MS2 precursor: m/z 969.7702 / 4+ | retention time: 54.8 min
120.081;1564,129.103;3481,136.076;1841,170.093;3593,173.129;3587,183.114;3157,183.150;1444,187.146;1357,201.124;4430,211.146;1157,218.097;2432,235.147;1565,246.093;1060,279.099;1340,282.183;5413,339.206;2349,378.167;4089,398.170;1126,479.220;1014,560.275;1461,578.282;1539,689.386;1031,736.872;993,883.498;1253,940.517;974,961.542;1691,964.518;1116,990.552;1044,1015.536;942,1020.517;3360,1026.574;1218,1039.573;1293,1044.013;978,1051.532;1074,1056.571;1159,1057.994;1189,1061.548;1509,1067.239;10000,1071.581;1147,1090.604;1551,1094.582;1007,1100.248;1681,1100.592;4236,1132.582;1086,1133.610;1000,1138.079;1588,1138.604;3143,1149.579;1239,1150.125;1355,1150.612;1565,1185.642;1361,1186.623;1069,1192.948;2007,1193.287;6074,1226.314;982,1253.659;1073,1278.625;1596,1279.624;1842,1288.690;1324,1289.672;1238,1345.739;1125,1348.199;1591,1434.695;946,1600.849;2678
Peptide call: VTVYDVPANDLIAKLAEKLKEMGVEEPEWTNFVK
Reliability: 90%
Modified residues: none
Formula: C177H279N41O54S
Precursor mass error: +11.6 ppm
Neutral mass: 3875.052 Da
Stretches of unproven order: V1-T2, P7-I12, A13-L15, A16-M22, G23-V24, P27-K34
Annotated peaks:
imm. F: 120.081
y1-H2O: 129.103
imm. Y: 136.076
a2: 173.129
b2-H2O: 183.114
b2: 201.124
b3-H2O: 282.183
int VYD: 378.167
int PAND: 398.170
int TVYD: 479.220
b5-H2O: 560.275
b5: 578.282
y8: 1020.517
y28 3+: 1067.239
y29 3+: 1100.248
y29 3+ iso1: 1100.592
y19 2+: 1132.582
y30 3+: 1138.604
y9: 1149.579
y31 3+: 1192.948
y31 3+ iso1: 1193.287
y10: 1278.625
y10 iso1: 1279.624
y22 2+: 1288.690
y12: 1434.695

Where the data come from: Organisms in this study: Nitratidesulfovibrio vulgaris str. Hildenborough and Methanococcus maripaludis S2. Conditions of this sample: material: whole cells; medium: CCMA medium, anaerobic, 37 °C; time: stationary phase. The enzyme used for digestion was trypsin. These are HCD spectra acquired on Orbitrap Exploris 480.